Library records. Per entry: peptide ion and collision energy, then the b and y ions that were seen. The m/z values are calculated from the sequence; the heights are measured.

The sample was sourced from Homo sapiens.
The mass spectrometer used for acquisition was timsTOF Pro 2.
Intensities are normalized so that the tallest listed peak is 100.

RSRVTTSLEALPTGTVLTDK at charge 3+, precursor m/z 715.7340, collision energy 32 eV
515.786	75	b9^2+
551.304	48	b10^2+
607.846	84	b11^2+
706.896	41	b13^2+
834.457	66	y8
835.465	7	b16^2+
931.509	59	y9
942.531	100	b18^2+

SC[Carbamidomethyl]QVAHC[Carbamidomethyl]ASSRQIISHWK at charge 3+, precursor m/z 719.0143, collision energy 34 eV
248.070	80	b2
376.129	65	b3
475.197	56	b4
546.234	82	b5
557.283	80	y4
670.367	77	y5
683.293	74	b6
736.875	72	y12^2+
805.404	44	y13^2+
840.923	100	y14^2+
843.396	65	b15^2+
914.361	53	b8
954.487	56	y16^2+

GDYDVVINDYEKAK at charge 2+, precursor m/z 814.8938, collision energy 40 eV
346.245	63	y3
451.146	100	b4
475.287	45	y4
550.214	75	b5
638.351	45	y5
649.283	66	b6
762.367	58	b7
867.421	79	y7
980.505	77	y8
991.437	49	b9
1079.573	59	y9
1178.642	33	y10
1293.668	33	y11

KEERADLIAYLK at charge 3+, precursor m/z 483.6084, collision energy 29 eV
258.145	25	b2
260.197	33	y2
365.180	36	b6^2+
421.722	61	b7^2+
423.260	46	y3
478.264	90	b8^2+
494.297	72	y4
513.783	100	b9^2+
531.819	45	y9^2+
543.289	38	b4
595.314	59	b10^2+
596.340	50	y10^2+
607.381	21	y5
660.862	98	y11^2+
720.465	27	y6
729.353	56	b6
835.492	17	y7
842.437	55	b7
906.529	30	y8
955.521	22	b8
1026.558	66	b9
1189.621	52	b10

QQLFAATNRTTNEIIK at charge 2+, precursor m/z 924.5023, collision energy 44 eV
257.124	100	b2
974.563	35	y8
1260.691	26	y11
1331.728	32	y12
1478.796	39	y13
1588.808	56	b14

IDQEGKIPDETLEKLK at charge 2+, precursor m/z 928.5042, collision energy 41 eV
357.177	100	b3
388.292	73	y3
784.420	42	b7
881.473	55	b8
996.500	33	b9
1072.589	60	y9

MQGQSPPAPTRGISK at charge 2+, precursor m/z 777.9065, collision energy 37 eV
445.186	24	b4
532.218	50	b5
560.352	100	y5
758.452	53	y7
926.542	90	y9
1023.595	45	y10
1110.627	21	y11